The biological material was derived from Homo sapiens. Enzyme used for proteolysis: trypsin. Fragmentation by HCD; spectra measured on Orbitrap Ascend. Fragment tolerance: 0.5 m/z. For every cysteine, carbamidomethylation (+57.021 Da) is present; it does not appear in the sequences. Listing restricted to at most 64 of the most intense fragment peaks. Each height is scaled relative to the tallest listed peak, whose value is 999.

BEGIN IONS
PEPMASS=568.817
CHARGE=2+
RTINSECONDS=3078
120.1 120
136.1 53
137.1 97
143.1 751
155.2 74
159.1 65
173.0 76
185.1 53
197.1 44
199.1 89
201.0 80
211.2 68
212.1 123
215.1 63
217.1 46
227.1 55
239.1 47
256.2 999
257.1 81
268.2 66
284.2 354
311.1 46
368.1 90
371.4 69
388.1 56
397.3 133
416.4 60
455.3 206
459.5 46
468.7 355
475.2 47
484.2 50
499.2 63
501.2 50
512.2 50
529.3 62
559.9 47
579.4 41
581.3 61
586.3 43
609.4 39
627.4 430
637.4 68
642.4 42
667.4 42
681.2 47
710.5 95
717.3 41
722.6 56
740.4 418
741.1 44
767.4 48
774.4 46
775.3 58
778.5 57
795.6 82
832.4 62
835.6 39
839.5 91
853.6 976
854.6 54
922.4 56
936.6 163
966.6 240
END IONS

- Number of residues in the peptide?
  Residues: 10.

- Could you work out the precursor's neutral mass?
  1135.619 Da, where the mass equals 2 times (m/z − 1.00728).

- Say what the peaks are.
  y1 +K[Label:13C(6)15N(2)] = 155.2, y2 +L = 268.2, y3 +E = 397.3, y5 +LA = 581.3, y6 +E = 710.5, y7 +E = 839.5, y8 +P = 936.6, y8++ = 468.7, b2 +LS = 201.0, b7 = 740.4, y1-H2O = 137.1, p-H2O++ = 559.9

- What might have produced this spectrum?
  LSPEELAELK[Label:13C(6)15N(2)]
Certainty: 0.99

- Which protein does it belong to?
  tRNA (uracil-5-)-methyltransferase homolog A (TRMT2A, Q8IZ69), residues 337 to 346.

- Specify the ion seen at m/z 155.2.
  m/z 155.2 is labelled y1, which refers to the last residue (K), charge 1+.